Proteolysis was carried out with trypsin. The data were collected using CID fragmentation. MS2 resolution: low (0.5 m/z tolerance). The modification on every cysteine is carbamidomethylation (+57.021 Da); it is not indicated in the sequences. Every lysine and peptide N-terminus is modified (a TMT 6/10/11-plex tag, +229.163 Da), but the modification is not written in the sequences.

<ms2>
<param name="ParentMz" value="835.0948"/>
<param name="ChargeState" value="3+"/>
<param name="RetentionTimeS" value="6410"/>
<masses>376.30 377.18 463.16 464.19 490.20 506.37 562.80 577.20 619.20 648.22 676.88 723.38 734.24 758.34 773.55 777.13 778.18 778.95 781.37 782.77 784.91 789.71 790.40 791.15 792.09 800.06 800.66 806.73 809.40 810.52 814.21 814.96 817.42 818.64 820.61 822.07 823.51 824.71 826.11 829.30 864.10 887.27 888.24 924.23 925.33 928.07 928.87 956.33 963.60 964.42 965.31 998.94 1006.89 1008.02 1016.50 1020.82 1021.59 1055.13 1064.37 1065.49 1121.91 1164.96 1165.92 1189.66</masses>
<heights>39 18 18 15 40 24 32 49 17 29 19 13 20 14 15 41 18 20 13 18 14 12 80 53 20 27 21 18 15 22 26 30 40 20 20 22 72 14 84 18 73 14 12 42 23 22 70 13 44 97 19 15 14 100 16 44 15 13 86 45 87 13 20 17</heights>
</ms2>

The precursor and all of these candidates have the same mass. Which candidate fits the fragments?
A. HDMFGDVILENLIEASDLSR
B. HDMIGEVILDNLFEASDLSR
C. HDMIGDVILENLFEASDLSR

Answer: B (HDMIGEVILDNLFEASDLSR).

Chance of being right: 99%
Peaks accounted for:
y4+	490.20
y5+	577.20
y6+	648.22
y8+	924.23
b7++	506.37
b8++	562.80
b9++	619.20
b10++	676.88
b11++	734.24
b12++	790.40
b13++	864.10
b14++	928.87
b15++	964.42
b18++	1121.91
b19++	1164.96
b12-H2O++	781.37
precursor-H2O+++	829.30
y8+ iso1	925.33